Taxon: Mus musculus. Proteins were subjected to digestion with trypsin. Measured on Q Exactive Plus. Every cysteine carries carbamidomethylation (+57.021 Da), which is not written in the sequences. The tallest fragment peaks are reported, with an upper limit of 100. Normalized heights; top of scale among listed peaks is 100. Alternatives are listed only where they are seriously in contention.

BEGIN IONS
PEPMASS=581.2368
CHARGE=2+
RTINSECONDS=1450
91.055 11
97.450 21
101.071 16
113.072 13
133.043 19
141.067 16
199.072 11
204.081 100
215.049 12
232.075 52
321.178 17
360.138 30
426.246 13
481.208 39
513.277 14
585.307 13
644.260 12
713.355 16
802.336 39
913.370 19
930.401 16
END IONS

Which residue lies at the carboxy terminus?
K = lysine.

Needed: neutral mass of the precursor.
It comes to 1160.459 Da, via (m/z − 1.00728) × 2.

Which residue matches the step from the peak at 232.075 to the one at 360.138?
Here the gap is 128.063, a match for glutamine (Q) with its residue mass of 128.059.

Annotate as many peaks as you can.
* 321.178 = y_3+
* 481.208 = y_4+
* 802.336 = y_7+
* 930.401 = y_8+
* 232.075 = b_2+
* 360.138 = b_3+
* 913.370 = y_8-NH3+
* 133.043 = a_1+
* 204.081 = a_2+
* 101.071 = immonium Q

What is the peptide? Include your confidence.
CAQSAYCSSK
Chance of being right: 99%

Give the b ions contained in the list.
b2 and b3.

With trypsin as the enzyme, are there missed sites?
Zero.

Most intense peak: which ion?
At m/z 204.081: a_2+, corresponding to the first 2 residues (CA), charge 1+, minus CO.

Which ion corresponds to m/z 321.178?
The peak at m/z 321.178 is assigned to y_3+, which represents the last 3 residues (SSK), charge 1+.